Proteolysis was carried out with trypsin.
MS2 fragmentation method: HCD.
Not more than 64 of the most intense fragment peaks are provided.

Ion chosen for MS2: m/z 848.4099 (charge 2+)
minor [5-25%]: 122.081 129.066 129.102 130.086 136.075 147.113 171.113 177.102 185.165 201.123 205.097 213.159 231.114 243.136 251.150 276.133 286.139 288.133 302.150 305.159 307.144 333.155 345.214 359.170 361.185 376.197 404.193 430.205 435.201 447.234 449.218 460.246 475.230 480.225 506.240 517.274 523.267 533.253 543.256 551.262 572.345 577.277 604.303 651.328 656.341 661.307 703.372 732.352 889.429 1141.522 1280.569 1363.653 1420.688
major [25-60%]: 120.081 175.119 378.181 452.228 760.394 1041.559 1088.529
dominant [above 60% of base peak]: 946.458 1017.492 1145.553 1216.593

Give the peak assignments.
175.119: y1 +R
361.185: y3 +AD
460.246: y4 +V
517.274: y5 +G
604.303: y6 +S
703.372: y7 +V
760.394: y8 +G
889.429: y9 +E
946.458: y10 +G
1017.492: y11 +A
1088.529: y12 +A
1145.553: y13 +G
1216.593: y14 +A
1363.653: y15 +F
1420.688: y16 +G
205.097: b2 +GF
276.133: b3 +A
333.155: b4 +G
480.225: b5 +F
551.262: b6 +A
533.253: b6-H2O
661.307: b8-H2O
732.352: b9-H2O
177.102: a2
305.159: a4
452.228: a5
523.267: a6
129.066: int. AG
171.113: int. VA
286.139: int. EGV
120.081: imm. F

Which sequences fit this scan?
GFAGFAGAAGEGVSGVADR
Chance of being right: 99%